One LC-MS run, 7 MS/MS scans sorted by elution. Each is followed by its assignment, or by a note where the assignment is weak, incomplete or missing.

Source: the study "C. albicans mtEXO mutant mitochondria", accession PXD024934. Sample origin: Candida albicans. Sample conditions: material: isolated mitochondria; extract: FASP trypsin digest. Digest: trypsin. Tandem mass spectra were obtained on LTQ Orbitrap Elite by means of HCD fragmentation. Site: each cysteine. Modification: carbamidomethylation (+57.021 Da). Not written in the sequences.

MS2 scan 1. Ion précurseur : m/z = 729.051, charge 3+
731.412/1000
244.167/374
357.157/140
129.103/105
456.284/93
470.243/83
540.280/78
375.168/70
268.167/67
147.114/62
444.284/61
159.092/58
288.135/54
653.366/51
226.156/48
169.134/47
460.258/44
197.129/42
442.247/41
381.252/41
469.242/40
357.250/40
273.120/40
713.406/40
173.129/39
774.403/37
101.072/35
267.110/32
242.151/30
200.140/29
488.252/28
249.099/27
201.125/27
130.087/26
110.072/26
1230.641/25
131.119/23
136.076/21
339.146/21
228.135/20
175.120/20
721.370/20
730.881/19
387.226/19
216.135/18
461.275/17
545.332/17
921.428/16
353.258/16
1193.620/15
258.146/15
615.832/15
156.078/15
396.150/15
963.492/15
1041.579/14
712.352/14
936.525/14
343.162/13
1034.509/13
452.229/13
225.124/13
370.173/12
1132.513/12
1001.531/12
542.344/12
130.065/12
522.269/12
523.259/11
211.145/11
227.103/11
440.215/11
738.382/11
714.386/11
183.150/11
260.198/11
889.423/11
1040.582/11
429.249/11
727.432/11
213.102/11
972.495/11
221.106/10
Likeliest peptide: IQQATHFKPVIDETDGKEK via the M+1 peak
Assignment confidence: 85%
Alternative assignments: -
Monoisotopic mass: 2183.1222 Da | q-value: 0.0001 | From protein: Vacuolar protein sorting-associated protein 4 (VPS4, Q5AG40) | Species: Candida albicans | Stretches of unproven order: I1-Q2, Q3-K8, P9-V10, D12-D15, G16-E18
Fragment matches: 101.072 imm Q | 110.072 imm H | 129.103 y_1-H2O | 130.087 y_1-NH3 | 147.114 y_1 | 225.124 b_2-NH3 | 242.151 b_2 | 258.146 y_2-H2O | 387.226 y_3-NH3 | 461.275 y_4 | 921.428 y_8 | 936.525 b_8-H2O | 963.492 y_17-NH3 2+ | 1034.509 y_9 | 1230.641 y_11

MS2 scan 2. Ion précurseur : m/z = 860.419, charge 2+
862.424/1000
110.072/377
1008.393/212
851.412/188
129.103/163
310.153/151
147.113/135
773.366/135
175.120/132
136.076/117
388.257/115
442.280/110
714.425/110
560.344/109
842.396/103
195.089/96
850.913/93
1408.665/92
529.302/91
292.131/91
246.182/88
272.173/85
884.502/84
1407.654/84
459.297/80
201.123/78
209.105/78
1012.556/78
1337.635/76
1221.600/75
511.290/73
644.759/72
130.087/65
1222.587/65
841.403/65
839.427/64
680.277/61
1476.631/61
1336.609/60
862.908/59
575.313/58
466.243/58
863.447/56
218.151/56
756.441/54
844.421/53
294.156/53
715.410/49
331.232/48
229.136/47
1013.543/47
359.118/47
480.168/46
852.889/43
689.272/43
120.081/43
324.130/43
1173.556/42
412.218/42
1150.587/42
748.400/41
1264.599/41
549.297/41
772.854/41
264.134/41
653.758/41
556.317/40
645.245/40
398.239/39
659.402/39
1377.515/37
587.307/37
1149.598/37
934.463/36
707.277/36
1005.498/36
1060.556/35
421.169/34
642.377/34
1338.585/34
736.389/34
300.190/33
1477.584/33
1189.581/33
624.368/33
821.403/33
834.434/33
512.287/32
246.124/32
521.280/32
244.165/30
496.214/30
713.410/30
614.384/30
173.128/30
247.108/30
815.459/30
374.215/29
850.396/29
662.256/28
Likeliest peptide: QYYDHQQSLNPGIR via the M+1 peak
Assignment confidence: 80%
Alternative assignments: -
Fragment matches: 110.072 imm H | 136.076 imm Y | 175.120 y_1 | 264.134 a_2 | 292.131 b_2 | 412.218 int(SLNP) | 442.280 y_4 | 556.317 y_5 | 575.313 y_10 2+ | 689.272 b_5-H2O | 707.277 b_5 | 756.441 y_7 | 772.854 b_13 2+ | 850.913 precursor-H2O 2+ | 851.412 precursor-NH3 2+ | 884.502 y_8 | 1012.556 y_9 | 1149.598 y_10

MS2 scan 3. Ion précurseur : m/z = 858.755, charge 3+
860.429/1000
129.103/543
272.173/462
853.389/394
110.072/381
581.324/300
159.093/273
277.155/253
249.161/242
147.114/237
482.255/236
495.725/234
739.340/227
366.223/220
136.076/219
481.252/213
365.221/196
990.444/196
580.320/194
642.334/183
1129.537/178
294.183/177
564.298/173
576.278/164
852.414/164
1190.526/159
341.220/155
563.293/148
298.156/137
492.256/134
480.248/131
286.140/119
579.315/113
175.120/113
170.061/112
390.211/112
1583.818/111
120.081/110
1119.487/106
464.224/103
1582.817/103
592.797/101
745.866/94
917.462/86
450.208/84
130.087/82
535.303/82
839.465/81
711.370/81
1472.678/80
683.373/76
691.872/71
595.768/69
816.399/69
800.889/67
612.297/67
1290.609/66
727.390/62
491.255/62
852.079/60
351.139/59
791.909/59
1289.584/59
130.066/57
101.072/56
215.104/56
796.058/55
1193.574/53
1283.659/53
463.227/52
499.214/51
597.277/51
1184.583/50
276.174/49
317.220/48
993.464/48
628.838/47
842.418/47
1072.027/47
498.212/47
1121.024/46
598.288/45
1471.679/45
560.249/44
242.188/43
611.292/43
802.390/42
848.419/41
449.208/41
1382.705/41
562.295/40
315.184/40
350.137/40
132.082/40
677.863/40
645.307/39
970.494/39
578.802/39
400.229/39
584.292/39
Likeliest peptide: WKDESRPWVVVAEHNYGEGSAR via the M+2 peak
Assignment confidence: 99%
Alternative assignments: -
Monoisotopic mass: 2571.2255 Da | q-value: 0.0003 | From protein: Aconitate hydratase, mitochondrial (ACO2, A0A1D8PT27) | Species: Candida albicans | Stretches of unproven order: E4-R6, P7-V9, G17-E18, G19-A21
Fragment matches: 110.072 imm H | 136.076 imm Y | 159.093 imm W | 175.120 y_1 | 298.156 b_2-NH3 | 315.184 b_2 | 350.137 int(YGE) | 390.211 y_4 | 495.725 y_9 2+ | 560.249 y_10 2+ | 576.278 y_6 | 584.292 b_9-NH3 2+ | 592.797 b_9 2+ | 595.768 y_11 2+ | 642.334 b_10 2+ | 645.307 y_12 2+ | 691.872 b_11 2+ | 727.390 b_12 2+ | 739.340 y_7 | 791.909 b_13 2+ | 796.058 y_21 3+ | 802.390 b_6 | 852.079 precursor-H2O 3+ | 852.414 precursor-NH3 3+ | 853.389 y_8 | 860.429 b_14 2+ | 917.462 b_15 2+ | 990.444 y_9 | 1072.027 y_19 2+ | 1119.487 y_10 | 1121.024 y_20-NH3 2+ | 1129.537 y_20 2+ | 1184.583 b_9 | 1190.526 y_11 | 1193.574 y_21 2+ | 1283.659 b_10 | 1289.584 y_12 | 1582.817 b_13 | 1583.818 b_13 iso1

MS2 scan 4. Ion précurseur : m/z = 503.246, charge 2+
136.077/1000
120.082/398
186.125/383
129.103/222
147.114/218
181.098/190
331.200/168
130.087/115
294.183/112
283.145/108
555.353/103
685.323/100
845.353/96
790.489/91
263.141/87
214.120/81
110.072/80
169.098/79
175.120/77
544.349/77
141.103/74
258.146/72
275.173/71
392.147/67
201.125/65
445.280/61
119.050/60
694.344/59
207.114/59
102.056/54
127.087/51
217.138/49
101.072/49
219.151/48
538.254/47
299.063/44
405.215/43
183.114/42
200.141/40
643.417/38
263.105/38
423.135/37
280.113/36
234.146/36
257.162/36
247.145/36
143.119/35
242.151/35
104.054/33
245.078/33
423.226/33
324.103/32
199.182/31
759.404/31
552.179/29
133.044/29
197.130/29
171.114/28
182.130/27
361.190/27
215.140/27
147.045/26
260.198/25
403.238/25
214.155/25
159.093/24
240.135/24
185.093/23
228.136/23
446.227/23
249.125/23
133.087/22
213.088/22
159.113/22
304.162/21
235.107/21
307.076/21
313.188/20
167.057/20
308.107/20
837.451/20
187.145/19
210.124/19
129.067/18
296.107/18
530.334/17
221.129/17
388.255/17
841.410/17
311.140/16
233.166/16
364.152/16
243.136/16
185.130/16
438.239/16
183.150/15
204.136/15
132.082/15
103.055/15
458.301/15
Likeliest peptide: YFTFDPSK via the M+1 peak
Assignment confidence: 90%
Alternative assignments: -
Monoisotopic mass: 1003.4651 Da | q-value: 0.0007 | From protein: Sterol-4-alpha-carboxylate 3-dehydrogenase ERG26, decarboxylating (ERG26, Q5A1B0) | Species: Candida albicans | Stretches of unproven order: T3-F4
Fragment matches: 120.082 imm F | 129.103 y_1-H2O | 130.087 y_1-NH3 | 136.077 imm Y | 147.114 y_1 | 234.146 y_2 | 283.145 a_2 | 311.140 b_2 | 313.188 y_3-H2O | 331.200 y_3 | 364.152 int(TFD) | 446.227 y_4 | 694.344 y_6 | 841.410 y_7

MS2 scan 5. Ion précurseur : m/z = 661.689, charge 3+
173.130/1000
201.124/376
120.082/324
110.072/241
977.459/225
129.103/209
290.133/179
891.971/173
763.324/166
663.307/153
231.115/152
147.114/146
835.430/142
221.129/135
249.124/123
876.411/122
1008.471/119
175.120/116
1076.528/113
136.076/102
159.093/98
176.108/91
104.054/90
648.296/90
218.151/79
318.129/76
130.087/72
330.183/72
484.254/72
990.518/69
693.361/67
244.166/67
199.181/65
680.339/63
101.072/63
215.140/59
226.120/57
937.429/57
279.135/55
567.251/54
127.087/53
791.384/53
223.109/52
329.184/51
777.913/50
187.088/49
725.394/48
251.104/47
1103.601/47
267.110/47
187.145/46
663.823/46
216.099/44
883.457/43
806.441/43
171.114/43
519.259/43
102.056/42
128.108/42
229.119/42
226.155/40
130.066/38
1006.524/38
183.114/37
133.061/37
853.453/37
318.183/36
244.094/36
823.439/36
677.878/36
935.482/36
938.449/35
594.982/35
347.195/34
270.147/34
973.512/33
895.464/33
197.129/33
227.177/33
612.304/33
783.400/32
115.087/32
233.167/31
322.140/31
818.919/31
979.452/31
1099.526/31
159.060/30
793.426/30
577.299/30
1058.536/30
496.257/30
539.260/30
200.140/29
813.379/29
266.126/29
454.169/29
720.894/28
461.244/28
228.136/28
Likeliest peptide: SLLN(deam)NSHLLHQIQHEAK
Assignment confidence: 90%
Alternative assignments: SLLNN(deam)SHLLHQIQHEAK (confidence 5%)
These differ only in where the modification sits.
Monoisotopic mass: 1982.0334 Da | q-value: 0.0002 | From protein: Dihydrolipoyl dehydrogenase (LPD1, Q59RQ6) | Species: Candida albicans | Stretches of unproven order: S1-L2, S6-L8, I12-Q13
Fragment matches for the leading candidate: 101.072 imm Q | 102.056 imm E | 110.072 imm H | 129.103 y_1-H2O | 130.087 y_1-NH3 | 147.114 y_1 | 173.130 a_2 | 183.114 b_2-H2O | 200.140 y_2-H2O | 201.124 b_2 | 218.151 y_2 | 329.184 y_3-H2O | 347.195 y_3 | 454.169 int(N(deam)NSH) | 484.254 y_4 | 594.982 y_15 3+ | 720.894 y_12 2+ | 725.394 y_6 | 777.913 y_13 2+ | 835.430 y_14 2+ | 853.453 y_7 | 883.457 b_15 2+ | 891.971 y_15 2+ | 990.518 y_8 | 1103.601 y_9

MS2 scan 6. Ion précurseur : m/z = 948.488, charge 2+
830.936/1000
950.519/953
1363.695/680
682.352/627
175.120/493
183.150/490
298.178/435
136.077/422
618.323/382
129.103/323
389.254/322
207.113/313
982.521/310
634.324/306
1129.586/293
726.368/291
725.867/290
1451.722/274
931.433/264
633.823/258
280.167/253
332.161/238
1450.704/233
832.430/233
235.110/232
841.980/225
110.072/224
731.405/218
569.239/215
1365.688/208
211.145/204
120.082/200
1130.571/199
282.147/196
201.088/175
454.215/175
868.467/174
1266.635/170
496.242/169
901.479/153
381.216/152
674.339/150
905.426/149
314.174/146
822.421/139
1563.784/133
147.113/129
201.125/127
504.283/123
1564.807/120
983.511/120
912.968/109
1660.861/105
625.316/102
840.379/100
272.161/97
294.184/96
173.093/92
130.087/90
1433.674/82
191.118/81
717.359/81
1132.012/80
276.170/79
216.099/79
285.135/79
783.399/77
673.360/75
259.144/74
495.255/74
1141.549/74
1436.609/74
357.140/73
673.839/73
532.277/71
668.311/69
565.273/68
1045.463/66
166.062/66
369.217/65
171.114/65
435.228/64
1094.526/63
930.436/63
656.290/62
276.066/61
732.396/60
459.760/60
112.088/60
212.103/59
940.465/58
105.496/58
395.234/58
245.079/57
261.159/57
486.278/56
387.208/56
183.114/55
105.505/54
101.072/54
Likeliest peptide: AYPISPHFNHLGGDLTR via the M+1 peak
Assignment confidence: 99%
Alternative assignments: -
Monoisotopic mass: 1893.9486 Da | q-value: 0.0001 | From protein: DNA-directed RNA polymerase (RPO41, A0A1D8PCA4) | Species: Candida albicans | Stretches of unproven order: A1-Y2
Fragment matches: 110.072 imm H | 112.088 imm R-NH3 | 120.082 imm F | 136.077 imm Y | 171.114 int(LG) | 175.120 y_1 | 183.114 int(IS-H2O) | 183.150 int(PI-CO) | 201.125 int(IS) | 207.113 a_2 | 211.145 int(PI) | 235.110 b_2 | 259.144 y_2-NH3 | 276.170 y_2 | 280.167 int(PIS-H2O) | 285.135 int(HF) | 298.178 int(PIS) | 332.161 b_3 | 389.254 y_3 | 395.234 int(PISP) | 486.278 y_4-H2O | 504.283 y_4 | 532.277 b_5 | 618.323 y_6 | 625.316 y_11-NH3 2+ | 633.823 y_11 2+ | 634.324 y_11 2+ iso1 | 673.839 y_12-NH3 2+ | 674.339 y_12-NH3 2+ iso1 | 682.352 y_12 2+ | 717.359 y_13-NH3 2+ | 725.867 y_13 2+ | 726.368 y_13 2+ iso1 | 731.405 y_7 | 822.421 y_15-NH3 2+ | 830.936 y_15 2+ | 868.467 y_8 | 982.521 y_9 | 1129.586 y_10 | 1266.635 y_11 | 1363.695 y_12 | 1433.674 y_13-NH3 | 1450.704 y_13 | 1563.784 y_14 | 1660.861 y_15

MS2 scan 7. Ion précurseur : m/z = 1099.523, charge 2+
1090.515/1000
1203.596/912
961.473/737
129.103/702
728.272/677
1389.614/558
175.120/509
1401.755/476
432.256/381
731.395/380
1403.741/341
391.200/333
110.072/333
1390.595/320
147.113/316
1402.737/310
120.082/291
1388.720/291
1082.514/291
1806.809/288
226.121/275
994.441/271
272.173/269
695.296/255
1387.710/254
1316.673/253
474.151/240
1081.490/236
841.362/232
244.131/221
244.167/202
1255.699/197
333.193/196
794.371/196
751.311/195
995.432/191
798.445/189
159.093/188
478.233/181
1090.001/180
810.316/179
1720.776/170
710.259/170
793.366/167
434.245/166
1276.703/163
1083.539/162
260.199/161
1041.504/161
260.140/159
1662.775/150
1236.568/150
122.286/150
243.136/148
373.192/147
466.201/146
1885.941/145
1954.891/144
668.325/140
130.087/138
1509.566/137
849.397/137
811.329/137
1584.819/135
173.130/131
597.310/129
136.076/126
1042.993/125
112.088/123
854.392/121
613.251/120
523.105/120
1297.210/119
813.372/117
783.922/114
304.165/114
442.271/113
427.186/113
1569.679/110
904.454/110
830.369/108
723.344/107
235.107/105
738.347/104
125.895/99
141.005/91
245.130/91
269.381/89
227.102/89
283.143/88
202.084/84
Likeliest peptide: DKFSGCDAIIEGTQQDSLGR via the M+1 peak
Assignment confidence: 99%
Alternative assignments: -
Monoisotopic mass: 2196.0117 Da | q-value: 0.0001 | From protein: Fumarate reductase (OSM1, Q59T35) | Species: Candida albicans | Stretches of unproven order: T13-D16, S17-G19
Fragment matches: 112.088 imm R-NH3 | 120.082 imm F | 175.120 y_1 | 226.121 b_2-H2O | 227.102 b_2-NH3 | 244.131 b_2 | 373.192 b_3-H2O | 391.200 b_3 | 432.256 y_4 | 478.233 b_4 | 695.296 b_6 | 810.316 b_7 | 904.454 y_8 | 961.473 y_9 | 994.441 b_9 | 1041.504 y_19 2+ | 1090.001 precursor-H2O 2+ | 1090.515 y_10 | 1203.596 y_11 | 1236.568 b_11 | 1316.673 y_12 | 1387.710 y_13 | 1388.720 y_13 iso1 | 1662.775 y_15 | 1806.809 y_17